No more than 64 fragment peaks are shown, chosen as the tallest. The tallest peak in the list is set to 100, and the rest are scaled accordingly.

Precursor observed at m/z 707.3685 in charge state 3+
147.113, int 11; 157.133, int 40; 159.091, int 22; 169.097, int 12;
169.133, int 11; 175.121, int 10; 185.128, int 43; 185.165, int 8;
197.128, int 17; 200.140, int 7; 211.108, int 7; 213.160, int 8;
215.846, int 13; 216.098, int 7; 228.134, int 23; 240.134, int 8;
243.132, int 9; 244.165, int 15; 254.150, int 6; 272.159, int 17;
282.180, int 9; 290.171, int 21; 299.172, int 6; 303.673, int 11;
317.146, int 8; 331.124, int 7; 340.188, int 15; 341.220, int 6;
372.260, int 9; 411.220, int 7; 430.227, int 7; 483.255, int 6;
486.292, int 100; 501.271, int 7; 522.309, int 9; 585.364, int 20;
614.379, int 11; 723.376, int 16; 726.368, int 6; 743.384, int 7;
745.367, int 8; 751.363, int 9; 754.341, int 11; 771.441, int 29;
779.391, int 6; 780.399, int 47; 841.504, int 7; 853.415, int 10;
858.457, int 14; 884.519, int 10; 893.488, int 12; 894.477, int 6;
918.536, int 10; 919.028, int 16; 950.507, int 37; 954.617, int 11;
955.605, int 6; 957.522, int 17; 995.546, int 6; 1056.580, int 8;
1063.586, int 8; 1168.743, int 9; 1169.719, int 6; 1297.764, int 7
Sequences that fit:
* TTNLALEYSDQLWVPVE[Methyl]K (good, 90%)
Monoisotopic mass: 2119.0837 Da; Bond coverage: 10 of 17; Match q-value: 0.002; Neutral mass: 2119.084 Da
Fragment ions: 147.113 = y1, 159.091 = immonium W, 272.159 = y2-H2O, 290.171 = y2, 299.172 = NLA internal, 317.146 = b3, 331.124 = SDQ internal, 340.188 = PVE[Methyl] internal, 430.227 = b4, 483.255 = b5-H2O, 486.292 = y4, 501.271 = b5, 585.364 = y5, 726.368 = b7-NH3, 743.384 = b7, 745.367 = y12-NH3^2, 771.441 = y6, 884.519 = y7, 893.488 = y15-H2O^2, 950.507 = y16-H2O^2, 995.546 = y8-NH3

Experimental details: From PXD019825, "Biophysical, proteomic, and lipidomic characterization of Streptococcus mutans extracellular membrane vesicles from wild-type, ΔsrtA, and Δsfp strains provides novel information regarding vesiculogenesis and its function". Origin (species): Streptococcus mutans serotype C. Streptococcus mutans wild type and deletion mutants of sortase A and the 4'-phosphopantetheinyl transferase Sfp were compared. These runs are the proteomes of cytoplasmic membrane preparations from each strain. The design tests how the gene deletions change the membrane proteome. Proteolysis: trypsin. For these measurements the instrument was Q Exactive HF.